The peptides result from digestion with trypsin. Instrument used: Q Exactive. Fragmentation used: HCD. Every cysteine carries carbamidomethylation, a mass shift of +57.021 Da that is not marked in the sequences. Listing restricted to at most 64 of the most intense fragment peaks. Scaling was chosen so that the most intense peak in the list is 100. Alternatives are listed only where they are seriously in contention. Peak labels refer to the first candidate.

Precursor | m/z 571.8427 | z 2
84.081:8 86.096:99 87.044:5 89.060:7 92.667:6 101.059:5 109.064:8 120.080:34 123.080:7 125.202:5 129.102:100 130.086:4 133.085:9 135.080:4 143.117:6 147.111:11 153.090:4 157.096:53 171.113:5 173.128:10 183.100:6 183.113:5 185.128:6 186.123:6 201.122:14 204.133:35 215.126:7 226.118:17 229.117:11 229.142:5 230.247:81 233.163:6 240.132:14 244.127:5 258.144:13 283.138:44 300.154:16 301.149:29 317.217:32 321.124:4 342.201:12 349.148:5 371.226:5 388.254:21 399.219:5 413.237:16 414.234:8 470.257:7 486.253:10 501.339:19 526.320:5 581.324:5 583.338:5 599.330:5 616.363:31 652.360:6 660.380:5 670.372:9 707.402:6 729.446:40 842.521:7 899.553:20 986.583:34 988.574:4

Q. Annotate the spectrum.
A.
a1: 129.102
immonium L/I: 86.096
b1: 157.096
b3-H2O: 283.138
y7: 729.446
y2: 204.133
y10: 986.583
y3: 317.217
y6: 616.363
b3: 301.149
y4: 388.254
y9: 899.553
y5: 501.339
b2-H2O: 226.118
internal-LDLA: 413.237
internal-DLA: 300.154
internal-SGL-H2O: 240.132
internal-LD-CO: 201.122
internal-SGL: 258.144
internal-LLD: 342.201
y1: 147.111
internal-LD: 229.117
immonium K-NH3: 84.081
b4: 414.234
y2-H2O: 186.123
internal-LA: 185.128
internal-GL-CO: 143.117
b2: 244.127
y4-NH3: 371.226
internal-GL: 171.113
internal-GLLD: 399.219
y1-NH3: 130.086

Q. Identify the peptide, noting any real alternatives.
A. (carb)-LSGLLDLALGK
Match confidence: probable